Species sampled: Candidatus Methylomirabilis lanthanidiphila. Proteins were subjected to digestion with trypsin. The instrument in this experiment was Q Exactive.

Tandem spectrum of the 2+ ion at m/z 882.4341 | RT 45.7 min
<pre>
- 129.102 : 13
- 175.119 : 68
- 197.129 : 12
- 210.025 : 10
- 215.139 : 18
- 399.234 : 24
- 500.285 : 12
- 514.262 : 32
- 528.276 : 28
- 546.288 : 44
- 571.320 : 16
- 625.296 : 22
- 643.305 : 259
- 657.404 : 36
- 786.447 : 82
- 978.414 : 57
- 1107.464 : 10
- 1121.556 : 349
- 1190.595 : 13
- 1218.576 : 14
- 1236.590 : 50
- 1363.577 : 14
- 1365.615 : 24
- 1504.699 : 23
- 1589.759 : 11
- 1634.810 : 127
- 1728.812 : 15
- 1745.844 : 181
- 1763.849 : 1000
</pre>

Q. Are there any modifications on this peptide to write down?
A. Yes. To be listed: deamidation on N5.

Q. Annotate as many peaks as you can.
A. 175.119 = y1, 657.404 = y6, 786.447 = y7, 1121.556 = y10, 1236.590 = y11, 1365.615 = y12, 1634.810 = y14, 399.234 = b3, 528.276 = b4, 643.305 = b5, 978.414 = b8, 1107.464 = b9, 1363.577 = b12, 1589.759 = b14, 1218.576 = y11-18, 1504.699 = y13-17, 625.296 = b5-18, 215.139 = a2, 500.285 = a4, 1763.849 = precursor, 514.262 = internal IREN(+0.98)

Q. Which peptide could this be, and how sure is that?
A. EIREN(+0.98)GYDEAANLIR [0.99]

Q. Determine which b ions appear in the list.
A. b3, b4, b5, b8, b9, b12 and b14.